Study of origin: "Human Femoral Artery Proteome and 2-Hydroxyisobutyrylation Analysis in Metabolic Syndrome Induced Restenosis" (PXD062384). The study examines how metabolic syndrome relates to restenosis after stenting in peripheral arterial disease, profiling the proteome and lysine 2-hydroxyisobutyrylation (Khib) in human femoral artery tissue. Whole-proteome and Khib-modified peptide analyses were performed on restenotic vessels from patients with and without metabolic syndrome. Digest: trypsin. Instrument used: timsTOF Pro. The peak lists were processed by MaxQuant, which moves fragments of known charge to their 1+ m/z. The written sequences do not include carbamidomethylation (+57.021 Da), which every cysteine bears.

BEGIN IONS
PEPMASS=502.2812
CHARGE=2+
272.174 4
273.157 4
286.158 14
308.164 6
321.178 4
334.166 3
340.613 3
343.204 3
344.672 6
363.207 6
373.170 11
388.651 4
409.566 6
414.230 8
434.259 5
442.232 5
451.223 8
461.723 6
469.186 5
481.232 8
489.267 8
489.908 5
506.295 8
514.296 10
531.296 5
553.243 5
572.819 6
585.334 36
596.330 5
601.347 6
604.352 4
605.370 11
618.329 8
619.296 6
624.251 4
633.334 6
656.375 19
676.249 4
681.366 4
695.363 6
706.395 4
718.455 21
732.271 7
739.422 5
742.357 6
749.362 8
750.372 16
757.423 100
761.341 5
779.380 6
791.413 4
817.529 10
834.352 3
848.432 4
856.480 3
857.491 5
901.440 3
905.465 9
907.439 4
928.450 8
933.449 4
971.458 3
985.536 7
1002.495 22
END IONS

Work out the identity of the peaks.
- 757.423: y7
- 585.334: y5
- 656.375: y6
- 373.170: TAAE internal
- 514.296: y4
- 739.422: y7-H2O
- 272.174: y2
- 856.480: y8

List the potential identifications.
FVTAAELPR
ID confidence: confident

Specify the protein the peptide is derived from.
Apolipoprotein L3 (APOL3, O95236), residues 109 to 117.

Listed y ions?
y2, y4, y5, y6, y7 and y8.

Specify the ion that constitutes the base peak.
The peak at m/z 757.423 comes from y7, that is, the last 7 residues (TAAELPR), charge 1+.

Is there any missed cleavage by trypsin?
No missed cleavages.